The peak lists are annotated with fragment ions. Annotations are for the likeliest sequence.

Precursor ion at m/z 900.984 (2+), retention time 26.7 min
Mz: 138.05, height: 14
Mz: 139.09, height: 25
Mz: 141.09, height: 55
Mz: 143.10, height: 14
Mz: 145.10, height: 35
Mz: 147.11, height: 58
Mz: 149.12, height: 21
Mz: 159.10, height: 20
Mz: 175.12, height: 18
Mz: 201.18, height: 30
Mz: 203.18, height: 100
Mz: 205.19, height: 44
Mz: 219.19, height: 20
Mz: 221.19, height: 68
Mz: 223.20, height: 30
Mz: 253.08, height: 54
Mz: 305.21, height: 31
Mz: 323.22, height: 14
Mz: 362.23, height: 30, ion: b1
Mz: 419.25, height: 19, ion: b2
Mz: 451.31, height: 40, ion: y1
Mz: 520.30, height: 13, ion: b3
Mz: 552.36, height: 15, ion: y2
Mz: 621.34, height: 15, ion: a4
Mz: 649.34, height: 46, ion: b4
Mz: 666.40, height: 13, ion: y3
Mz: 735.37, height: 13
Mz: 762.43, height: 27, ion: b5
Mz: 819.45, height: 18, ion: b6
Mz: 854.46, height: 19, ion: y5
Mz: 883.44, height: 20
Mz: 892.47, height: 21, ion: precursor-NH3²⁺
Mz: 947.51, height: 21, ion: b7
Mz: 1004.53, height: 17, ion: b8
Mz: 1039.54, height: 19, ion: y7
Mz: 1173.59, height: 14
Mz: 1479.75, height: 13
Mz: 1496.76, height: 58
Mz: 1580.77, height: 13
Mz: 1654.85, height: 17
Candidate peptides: {"[iTRAQ8plex]-GGTELGQGMNTK[iTRAQ8plex]": "99%"}
Modified residues: an iTRAQ 8-plex tag on the N-terminus and an iTRAQ 8-plex tag on K12; Chemical formula: C61[13C]14H129N21[15N]2O25S; Share of listed intensity explained: 29%; Termini: one end was not made by the enzyme

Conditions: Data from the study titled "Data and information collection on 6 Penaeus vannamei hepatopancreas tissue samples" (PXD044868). The sample is from Penaeus vannamei. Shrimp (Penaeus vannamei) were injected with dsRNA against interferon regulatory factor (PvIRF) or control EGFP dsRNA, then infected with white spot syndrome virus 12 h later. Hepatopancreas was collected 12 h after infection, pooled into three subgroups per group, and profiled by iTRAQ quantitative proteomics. Sample conditions: material: hepatopancreas; treatment: white spot syndrome virus infection; time: 12 h post infection. The protein sample was treated with trypsin for digestion. Spectrometer: Q Exactive HF.